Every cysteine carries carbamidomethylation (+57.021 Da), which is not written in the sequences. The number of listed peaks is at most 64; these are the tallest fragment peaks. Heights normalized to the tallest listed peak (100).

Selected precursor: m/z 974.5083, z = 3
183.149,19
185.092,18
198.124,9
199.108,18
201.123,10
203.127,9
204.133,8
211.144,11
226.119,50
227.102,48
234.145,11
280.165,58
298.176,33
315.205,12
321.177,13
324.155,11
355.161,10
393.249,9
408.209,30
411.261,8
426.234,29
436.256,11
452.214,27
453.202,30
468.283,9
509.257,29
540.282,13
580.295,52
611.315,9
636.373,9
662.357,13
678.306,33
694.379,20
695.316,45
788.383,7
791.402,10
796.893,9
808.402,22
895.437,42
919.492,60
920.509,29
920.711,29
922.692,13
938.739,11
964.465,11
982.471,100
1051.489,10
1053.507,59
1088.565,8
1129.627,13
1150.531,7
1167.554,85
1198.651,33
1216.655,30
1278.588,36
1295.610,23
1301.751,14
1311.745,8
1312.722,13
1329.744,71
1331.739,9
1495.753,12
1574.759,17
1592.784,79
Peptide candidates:
* KLPEPEPQPLSLPSLQNASSLDATSSSK	99%
Matched intensity: 89% | Backbone bonds with an ion: 18 of 27 | Source protein: DENN domain-containing protein 1C (DENND1C, Q8IV53) | Protein positions: 609-636 | Species: Homo sapiens | Measured neutral mass: 2920.503 Da | Order not shown by the fragments: K1-E4, P5-E6, P7-Q8, P9-L10, P13-L15, S27-K28
Explained peaks: 183.149 int. LP-CO | 185.092 int. PS | 198.124 int. PQ-CO | 199.108 int. PE-CO | 201.123 int. LS | 211.144 int. LP | 226.119 int. PQ | 227.102 int. PE | 234.145 y2 | 280.165 int. PLS-H2O | 298.176 int. PLS | 321.177 y3 | 324.155 int. PEP | 355.161 int. EPQ | 408.209 y4 | 411.261 int. PLSL | 426.234 int. QPLS | 436.256 int. PQPL | 452.214 int. PEPQ | 453.202 int. PEPE | 468.283 b4 | 509.257 y5 | 540.282 int. PSLQN | 580.295 y6 | 611.315 int. PSLQNA | 636.373 int. PQPLSL | 678.306 int. PEPEPQ | 694.379 b6 | 695.316 y7 | 788.383 y16-NH3 2+ | 796.893 y16 2+ | 808.402 y8 | 895.437 y9 | 919.492 b8 | 964.465 y10-H2O | 982.471 y10 | 1053.507 y11 | 1129.627 b10 | 1150.531 y12-NH3 | 1167.554 y12 | 1198.651 b11-H2O | 1216.655 b11 | 1278.588 y13-NH3 | 1295.610 y13 | 1301.751 a12 | 1311.745 b12-H2O | 1312.722 b12-NH3 | 1329.744 b12 | 1574.759 y16-H2O | 1592.784 y16

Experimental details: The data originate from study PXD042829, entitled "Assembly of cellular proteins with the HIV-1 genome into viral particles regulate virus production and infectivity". The material is from Homo sapiens. Proteolytic enzyme: trypsin. MS/MS acquired on Q Exactive. Note that fragments of known charge are reported as if singly charged.